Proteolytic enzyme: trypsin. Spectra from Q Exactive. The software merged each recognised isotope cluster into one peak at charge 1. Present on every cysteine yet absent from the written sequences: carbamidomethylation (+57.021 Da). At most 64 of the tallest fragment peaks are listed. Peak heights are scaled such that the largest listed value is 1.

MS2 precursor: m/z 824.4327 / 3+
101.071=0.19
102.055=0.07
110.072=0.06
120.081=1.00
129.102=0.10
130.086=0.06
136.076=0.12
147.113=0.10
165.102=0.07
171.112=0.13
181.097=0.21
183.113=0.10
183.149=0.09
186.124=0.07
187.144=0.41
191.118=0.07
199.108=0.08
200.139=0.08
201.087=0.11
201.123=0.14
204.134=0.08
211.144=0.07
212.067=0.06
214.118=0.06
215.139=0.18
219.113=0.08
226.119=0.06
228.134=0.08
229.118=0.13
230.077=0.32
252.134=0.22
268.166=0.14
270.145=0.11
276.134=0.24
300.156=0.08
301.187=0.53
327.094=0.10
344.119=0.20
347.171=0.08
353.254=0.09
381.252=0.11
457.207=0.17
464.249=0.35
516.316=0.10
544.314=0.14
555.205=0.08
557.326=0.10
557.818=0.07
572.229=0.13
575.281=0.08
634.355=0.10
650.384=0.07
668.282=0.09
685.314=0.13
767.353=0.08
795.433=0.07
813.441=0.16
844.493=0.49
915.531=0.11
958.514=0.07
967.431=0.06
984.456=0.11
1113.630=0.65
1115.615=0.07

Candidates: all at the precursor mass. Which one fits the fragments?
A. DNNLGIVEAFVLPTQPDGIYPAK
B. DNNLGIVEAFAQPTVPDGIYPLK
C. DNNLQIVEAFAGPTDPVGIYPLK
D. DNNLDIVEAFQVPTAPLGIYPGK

D (DNNLDIVEAFQVPTAPLGIYPGK).

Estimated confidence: secure, 99%
Assigned peaks: 101.07 [Imm-Q], 102.06 [Imm-E], 120.08 [Imm-F], 129.10 [y1-H2O], 130.09 [y1-NH3], 136.08 [Imm-Y], 147.11 [y1], 171.11 [int. LG], 181.10 [int. PT-H2O], 183.15 [int. PL-CO], 186.12 [y2-H2O], 191.12 [int. AF-CO], 199.11 [int. PT], 200.14 [int. NL-CO], 201.09 [int. EA], 201.12 [int. LD-CO], 204.13 [y2], 211.14 [int. PL], 212.07 [b2-H2O], 219.11 [int. AF], 228.13 [int. NL], 229.12 [int. LD], 230.08 [b2], 252.13 [int. PTA-H2O], 268.17 [int. PLG], 270.15 [int. PTA], 276.13 [int. FQ], 300.16 [int. VEA], 301.19 [y3], 327.09 [b3-NH3], 344.12 [b3], 347.17 [int. AFQ], 381.25 [int. PLGI], 457.21 [b4], 464.25 [y4], 544.31 [int. PLGIY], 555.21 [b5-NH3], 572.23 [b5], 634.36 [y6], 668.28 [b6-NH3], 685.31 [b6], 767.35 [b7-NH3], 844.49 [y8], 915.53 [y9], 967.43 [b9-NH3], 984.46 [b9], 1113.63 [y11]